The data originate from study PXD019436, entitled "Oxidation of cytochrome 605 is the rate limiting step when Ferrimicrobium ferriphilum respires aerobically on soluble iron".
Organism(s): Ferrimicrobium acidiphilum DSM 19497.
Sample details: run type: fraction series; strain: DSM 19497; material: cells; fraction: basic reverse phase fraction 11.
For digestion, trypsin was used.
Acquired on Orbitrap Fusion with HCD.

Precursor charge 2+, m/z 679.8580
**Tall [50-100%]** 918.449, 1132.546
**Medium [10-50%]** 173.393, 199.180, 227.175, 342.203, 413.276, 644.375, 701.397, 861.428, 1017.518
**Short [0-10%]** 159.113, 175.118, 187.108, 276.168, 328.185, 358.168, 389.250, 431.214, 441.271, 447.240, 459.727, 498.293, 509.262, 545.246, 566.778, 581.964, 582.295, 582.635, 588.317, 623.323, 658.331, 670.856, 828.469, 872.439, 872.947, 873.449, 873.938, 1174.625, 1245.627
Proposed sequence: LLDVGC[Carbamidomethyl]GPGTITR (0.99)
Formula: C57H99N17O19S
Intensity explained: 84%
Bond coverage: 10 of 12
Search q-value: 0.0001
Order taken from the database: P8-T10
Interpreted peaks:
175.12,y1
276.17,y2
389.25,y3
644.38,y6
701.40,y7
861.43,y8
431.21,y8++
918.45,y9
459.73,y9++
1017.52,y10
509.26,y10++
1132.55,y11
566.78,y11++
1245.63,y12
623.32,y12++
227.18,b2
342.20,b3
441.27,b4
498.29,b5
658.33,b6
199.18,a2
413.28,a4
670.86,precursor-H2O++
328.19,internal LDV